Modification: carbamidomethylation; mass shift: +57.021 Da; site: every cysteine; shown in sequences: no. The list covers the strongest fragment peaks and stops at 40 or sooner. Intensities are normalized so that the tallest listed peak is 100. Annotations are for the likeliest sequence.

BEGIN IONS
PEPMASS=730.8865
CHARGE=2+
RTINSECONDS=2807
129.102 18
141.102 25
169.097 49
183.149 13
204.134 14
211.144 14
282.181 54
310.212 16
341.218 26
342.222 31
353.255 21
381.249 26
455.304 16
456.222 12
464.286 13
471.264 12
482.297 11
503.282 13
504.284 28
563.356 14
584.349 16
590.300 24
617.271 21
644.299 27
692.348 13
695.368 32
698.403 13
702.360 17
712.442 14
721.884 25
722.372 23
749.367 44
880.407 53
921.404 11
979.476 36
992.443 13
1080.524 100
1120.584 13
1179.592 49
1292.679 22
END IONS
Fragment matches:
ion	m/z
y1-H2O	129.102
a2	141.102
b2	169.097
int(PI-CO)	183.149
y2	204.134
int(PI)	211.144
b3	282.181
int(PIV)	310.212
a4	353.255
b4	381.249
y4	456.222
b5-H2O	464.286
b5	482.297
b10^2	503.282
b6-H2O	563.356
y11^2	590.300
y6	692.348
y13^2	695.368
parent-H2O^2	721.884
parent-NH3^2	722.372
y7	749.367
y8	880.407
y9	979.476
y10	1080.524
b11	1120.584
y11	1179.592
y12	1292.679
Sequences that fit:
* APIVTVMGHVDHGK 0.99
PTMs: none; Explained intensity: 75%; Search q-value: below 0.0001; Residues whose order the peaks leave open: H9-V10, G13-K14

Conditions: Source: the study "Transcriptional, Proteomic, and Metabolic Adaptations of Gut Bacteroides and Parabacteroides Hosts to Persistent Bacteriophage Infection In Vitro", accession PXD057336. The digest was prepared with trypsin. Spectra were recorded on Orbitrap Exploris 480 using HCD fragmentation.